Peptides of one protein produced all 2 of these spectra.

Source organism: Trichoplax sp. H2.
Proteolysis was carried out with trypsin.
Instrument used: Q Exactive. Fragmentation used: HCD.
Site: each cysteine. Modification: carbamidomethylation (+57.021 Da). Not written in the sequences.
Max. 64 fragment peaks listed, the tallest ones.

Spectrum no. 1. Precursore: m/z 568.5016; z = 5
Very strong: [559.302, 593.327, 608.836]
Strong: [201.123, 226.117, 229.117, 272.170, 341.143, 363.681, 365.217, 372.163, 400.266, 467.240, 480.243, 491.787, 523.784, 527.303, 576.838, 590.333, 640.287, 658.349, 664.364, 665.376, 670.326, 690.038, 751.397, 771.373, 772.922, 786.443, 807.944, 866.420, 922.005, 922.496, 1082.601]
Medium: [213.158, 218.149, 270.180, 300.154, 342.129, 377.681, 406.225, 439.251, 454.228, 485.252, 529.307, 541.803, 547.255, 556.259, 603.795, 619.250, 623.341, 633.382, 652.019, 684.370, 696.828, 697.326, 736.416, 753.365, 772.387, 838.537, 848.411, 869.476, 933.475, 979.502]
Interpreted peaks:
272.170,y2 +PR
400.266,y3 +K
529.307,y4 +E
658.349,y5 +E
786.443,y6 +K
933.475,y7 +M[Oxidation]
467.240,y7 2+
523.784,y8 2+ +L
559.302,y9 2+ +A
608.836,y10 2+ +V
406.225,y10 3+
665.376,y11 2+ +I
807.944,y14 2+ +ADV
922.005,y16 2+ +DI
690.038,y18 3+ +PQ
372.163,b3 +FSH
485.252,b4 +L
670.326,b6 +GQ
771.373,b7 +T
556.259,b10 2+ +PQD
869.476,y7-CH4SO
491.787,y8-CH4SO 2+
527.303,y9-CH4SO 2+
576.838,y10-CH4SO 2+
633.382,y11-CH4SO 2+
753.365,b7-H2O
377.681,b7-NH3 2+
547.255,b10-H2O 2+
603.795,b11-H2O 2+
696.828,b13-H2O 2+
201.123,internal DI-CO
213.158,internal VI
226.117,internal PQ
229.117,internal DI
300.154,internal DIA
341.143,internal PQD
454.228,internal PQDI
640.287,internal PQDIAD
697.326,b13-H2O 2+ 13C
Possible sequences:
1. FSHLGQTPQDIADVIVALM[Oxidation]KEEKPR (confidence 99%)

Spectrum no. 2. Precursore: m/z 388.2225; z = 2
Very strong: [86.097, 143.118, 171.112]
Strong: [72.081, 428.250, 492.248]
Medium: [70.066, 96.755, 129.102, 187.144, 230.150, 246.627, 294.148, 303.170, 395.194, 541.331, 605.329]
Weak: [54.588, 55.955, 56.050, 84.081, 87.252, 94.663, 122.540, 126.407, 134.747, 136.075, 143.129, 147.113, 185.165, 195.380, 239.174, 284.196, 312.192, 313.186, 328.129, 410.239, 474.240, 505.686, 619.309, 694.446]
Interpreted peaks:
147.113,y1 +K
294.148,y2 +M[Oxidation]
395.194,y3 +T
492.248,y4 +P
246.627,y4 2+
605.329,y5 +L
303.170,y5 2+
171.112,b2 +AV
284.196,b3 +L
129.102,y1-H2O
230.150,y2-CH4SO
428.250,y4-CH4SO
474.240,y4-H2O
541.331,y5-CH4SO
143.118,a2
312.192,internal LPT
70.066,imm. P
72.081,imm. V
84.081,imm. K-NH3
86.097,imm. L/I
Possible sequences:
1. AVLPTM[Oxidation]K (confidence 99%)

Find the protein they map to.
Retinol dehydrogenase 8 (TRIADDRAFT_63470, B3RJC7, Trichoplax adhaerens).

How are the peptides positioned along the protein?
AVLPTMK (122-128), FSHLGQTPQDIADVIVALMKEEKPR (227-251).

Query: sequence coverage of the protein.
The peptides cover 32 of the 292 residues, i.e. 11%.